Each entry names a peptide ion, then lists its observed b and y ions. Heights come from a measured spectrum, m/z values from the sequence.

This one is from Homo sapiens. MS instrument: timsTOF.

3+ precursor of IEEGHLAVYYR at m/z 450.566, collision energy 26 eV
> 243.134 28 [b2]
> 283.632 37 [b5++]
> 338.182 24 [y2]
> 340.174 31 [b6++]
> 461.251 66 [y7++]
> 489.761 36 [y8++]
> 501.246 23 [y3]
> 554.283 100 [y9++]
> 566.257 50 [b5]
> 600.314 13 [y4]
> 618.804 61 [y10++]
> 671.351 65 [y5]
> 679.341 13 [b6]
> 750.378 29 [b7]
> 784.435 25 [y6]
> 921.494 17 [y7]
> 978.516 33 [y8]

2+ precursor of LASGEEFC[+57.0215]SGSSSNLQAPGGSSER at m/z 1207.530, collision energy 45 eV
> 458.225 45 [b5]
> 592.269 64 [y6]
> 689.321 100 [y7]
> 734.336 32 [b7]
> 760.358 85 [y8]
> 894.366 26 [b8]
> 1001.501 52 [y10]
> 1202.576 68 [y12]

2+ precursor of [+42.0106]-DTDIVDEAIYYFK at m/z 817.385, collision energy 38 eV
> 294.181 31 [y2]
> 374.119 100 [b3]
> 457.245 50 [y3]
> 487.203 40 [b4]
> 586.272 37 [b5]
> 620.308 24 [y4]
> 733.392 20 [y5]
> 804.429 16 [y6]
> 830.341 34 [b7]
> 901.379 27 [b8]
> 933.472 22 [y7]
> 1014.463 20 [b9]
> 1048.499 46 [y8]
> 1147.567 55 [y9]
> 1177.526 14 [b10]
> 1260.651 14 [y10]
> 1340.589 23 [b11]
> 1375.678 20 [y11]

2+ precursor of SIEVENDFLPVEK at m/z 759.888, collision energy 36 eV
> 201.123 39 [b2]
> 276.155 15 [y2]
> 330.166 37 [b3]
> 429.234 27 [b4]
> 472.277 100 [y4]
> 558.277 12 [b5]
> 585.361 20 [y5]
> 672.320 9 [b6]
> 732.429 27 [y6]
> 787.347 10 [b7]
> 847.456 22 [y7]
> 934.415 8 [b8]
> 961.499 24 [y8]
> 1047.499 20 [b9]
> 1090.542 64 [y9]
> 1144.552 10 [b10]
> 1189.610 18 [y10]
> 1318.652 13 [y11]
> 1372.663 12 [b12]

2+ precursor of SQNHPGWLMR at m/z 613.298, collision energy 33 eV
> 216.098 19 [b2]
> 306.159 34 [y2]
> 330.141 28 [b3]
> 419.243 37 [y3]
> 467.200 19 [b4]
> 564.253 40 [b5]
> 605.323 48 [y4]
> 621.274 32 [b6]
> 662.344 29 [y5]
> 759.397 100 [y6]
> 807.353 36 [b7]
> 896.456 22 [y7]
> 920.437 16 [b8]
> 1010.499 18 [y8]
> 1051.478 37 [b9]

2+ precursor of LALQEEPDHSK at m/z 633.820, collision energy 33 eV
> 234.145 56 [y2]
> 298.213 70 [b3]
> 371.204 23 [y3]
> 426.271 25 [b4]
> 486.231 42 [y4]
> 555.314 66 [b5]
> 583.283 79 [y5]
> 684.356 79 [b6]
> 712.326 38 [y6]
> 841.369 41 [y7]
> 969.427 100 [y8]
> 1033.495 60 [b9]
> 1082.511 49 [y9]
> 1120.527 63 [b10]
> 1153.548 39 [y10]

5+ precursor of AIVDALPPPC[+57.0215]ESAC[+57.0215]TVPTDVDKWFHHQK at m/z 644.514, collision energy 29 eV
> 399.224 56 [b4]
> 412.230 62 [y3]
> 470.261 72 [b5]
> 583.345 100 [b6]
> 670.331 66 [y10++]
> 680.398 53 [b7]
> 696.358 32 [y5]
> 720.855 66 [y11++]
> 769.381 55 [y12++]
> 777.451 79 [b8]
> 869.439 72 [y14++]
> 949.454 92 [y15++]
> 1250.609 81 [b12]

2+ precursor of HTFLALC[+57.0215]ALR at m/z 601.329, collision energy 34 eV
> 239.114 53 [b2]
> 386.182 76 [b3]
> 499.266 50 [b4]
> 519.271 69 [y4]
> 570.303 92 [b5]
> 632.355 92 [y5]
> 703.392 86 [y6]
> 816.476 98 [y7]
> 914.455 53 [b8]
> 963.544 22 [y8]
> 1064.592 100 [y9]

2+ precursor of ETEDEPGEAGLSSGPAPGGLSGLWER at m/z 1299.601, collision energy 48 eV
> 660.346 100 [y5]
> 747.378 26 [y6]
> 887.326 39 [b8]
> 1071.558 72 [y10]
> 1128.469 44 [b11]
> 1215.501 25 [b12]
> 1296.670 32 [y13]
> 1302.533 39 [b13]
> 1470.734 72 [y15]
> 1527.645 90 [b16]

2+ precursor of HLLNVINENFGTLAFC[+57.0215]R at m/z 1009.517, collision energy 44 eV
> 251.150 35 [b2]
> 364.234 32 [b3]
> 478.277 100 [b4]
> 482.218 73 [y3]
> 553.255 59 [y4]
> 577.346 44 [b5]
> 666.339 61 [y5]
> 690.430 39 [b6]
> 767.387 58 [y6]
> 804.473 18 [b7]
> 824.408 25 [y7]
> 971.477 36 [y8]
> 1047.558 25 [b9]
> 1085.520 32 [y9]
> 1194.627 22 [b10]
> 1214.562 42 [y10]
> 1328.605 47 [y11]
> 1441.689 36 [y12]
> 1536.817 41 [b14]
> 1683.885 62 [b15]

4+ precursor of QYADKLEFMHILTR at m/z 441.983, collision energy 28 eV
> 276.167 38 [y2]
> 389.251 34 [y3]
> 459.255 65 [y7++]
> 502.335 100 [y4]
> 523.776 54 [y8++]
> 580.318 48 [y9++]
> 639.394 34 [y5]
> 737.398 14 [y12++]
> 770.434 23 [y6]
> 917.503 16 [y7]
> 1046.545 16 [y8]

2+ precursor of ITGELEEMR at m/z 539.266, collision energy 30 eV
> 272.160 38 [b3]
> 306.159 16 [y2]
> 401.203 12 [b4]
> 435.202 42 [y3]
> 514.287 17 [b5]
> 564.245 36 [y4]
> 677.329 24 [y5]
> 772.372 19 [b7]
> 806.371 17 [y6]
> 863.393 100 [y7]
> 964.440 42 [y8]

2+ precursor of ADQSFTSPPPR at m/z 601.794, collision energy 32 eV
> 272.172 56 [y2]
> 315.130 73 [b3]
> 369.224 65 [y3]
> 466.277 68 [y4]
> 553.309 79 [y5]
> 650.278 64 [b6]
> 654.357 100 [y6]
> 737.310 30 [b7]
> 801.425 42 [y7]
> 834.363 87 [b8]
> 888.457 71 [y8]
> 1016.516 47 [y9]

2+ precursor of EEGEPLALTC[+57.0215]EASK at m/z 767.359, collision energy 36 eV
> 234.145 34 [y2]
> 259.092 48 [b2]
> 316.114 45 [b3]
> 434.225 34 [y4]
> 445.157 44 [b4]
> 542.209 55 [b5]
> 594.255 52 [y5]
> 655.293 26 [b6]
> 695.303 27 [y6]
> 726.330 23 [b7]
> 808.387 35 [y7]
> 839.415 43 [b8]
> 879.424 54 [y8]
> 992.508 28 [y9]
> 1089.561 100 [y10]
> 1218.604 28 [y11]
> 1275.625 26 [y12]